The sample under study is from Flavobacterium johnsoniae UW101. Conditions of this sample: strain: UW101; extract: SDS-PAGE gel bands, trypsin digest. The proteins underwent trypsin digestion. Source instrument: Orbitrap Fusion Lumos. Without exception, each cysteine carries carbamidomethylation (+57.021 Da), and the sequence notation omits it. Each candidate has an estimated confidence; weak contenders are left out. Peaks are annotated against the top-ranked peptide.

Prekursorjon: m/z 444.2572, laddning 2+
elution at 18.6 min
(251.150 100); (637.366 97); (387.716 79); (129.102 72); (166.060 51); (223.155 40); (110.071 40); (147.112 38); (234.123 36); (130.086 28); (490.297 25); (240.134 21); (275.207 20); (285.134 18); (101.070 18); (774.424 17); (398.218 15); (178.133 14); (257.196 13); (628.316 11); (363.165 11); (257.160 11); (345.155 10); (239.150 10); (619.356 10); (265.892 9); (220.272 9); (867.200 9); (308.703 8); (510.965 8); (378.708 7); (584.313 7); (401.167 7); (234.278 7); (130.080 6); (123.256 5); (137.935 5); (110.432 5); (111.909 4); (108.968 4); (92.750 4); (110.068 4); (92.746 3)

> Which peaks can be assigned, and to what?
- 101.070: immonium Q
- 110.071: immonium H
- 129.102: y1-18
- 130.086: y1-17
- 147.112: y1
- 223.155: a2
- 234.123: b4-18^2
- 251.150: b2
- 257.160: int QK
- 257.196: y2-18
- 275.207: y2
- 285.134: int HF
- 345.155: int FSQ-18
- 363.165: int FSQ
- 378.708: y6-18^2
- 387.716: y6^2
- 398.218: b3
- 490.297: y4
- 619.356: y5-18
- 637.366: y5
- 774.424: y6

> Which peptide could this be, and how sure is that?
LHFSQKK, confident